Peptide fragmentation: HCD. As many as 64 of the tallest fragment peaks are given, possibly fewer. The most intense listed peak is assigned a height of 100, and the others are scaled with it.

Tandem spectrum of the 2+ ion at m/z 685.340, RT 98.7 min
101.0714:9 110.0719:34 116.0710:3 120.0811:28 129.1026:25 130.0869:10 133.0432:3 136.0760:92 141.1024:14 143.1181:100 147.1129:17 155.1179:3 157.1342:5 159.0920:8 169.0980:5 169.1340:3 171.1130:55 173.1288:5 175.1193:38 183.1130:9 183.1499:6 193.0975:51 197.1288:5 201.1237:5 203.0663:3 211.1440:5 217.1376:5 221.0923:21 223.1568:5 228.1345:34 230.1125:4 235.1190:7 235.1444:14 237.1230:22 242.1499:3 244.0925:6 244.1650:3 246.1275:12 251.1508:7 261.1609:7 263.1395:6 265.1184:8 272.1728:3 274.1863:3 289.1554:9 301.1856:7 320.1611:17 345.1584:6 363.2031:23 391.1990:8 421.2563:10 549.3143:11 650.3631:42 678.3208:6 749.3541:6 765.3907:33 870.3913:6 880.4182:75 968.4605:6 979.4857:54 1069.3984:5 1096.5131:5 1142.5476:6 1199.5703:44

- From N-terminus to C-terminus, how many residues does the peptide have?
  12 residues in total.

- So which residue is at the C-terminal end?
  Residue: arginine (R).

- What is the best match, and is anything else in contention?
  AVGYVDDTQFVR (near certain, 99%)

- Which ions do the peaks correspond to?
  143.1181: a(2) | 136.0760: immonium Y | 880.4182: y(7) | 171.1130: b(2) | 979.4857: y(8) | 193.0975: internal-GY-CO | 1199.5703: y(10) | 650.3631: y(5) | 175.1193: y(1) | 228.1345: b(3) | 765.3907: y(6) | 120.0811: immonium F | 363.2031: a(4) | 221.0923: internal-GY | 320.1611: internal-VGY | 235.1444: internal-YV-CO | 549.3143: y(4) | 421.2563: y(3) | 101.0714: immonium Q | 391.1990: b(4) | 263.1395: internal-YV | 1142.5476: y(9) | 230.1125: internal-TQ | 274.1863: y(2)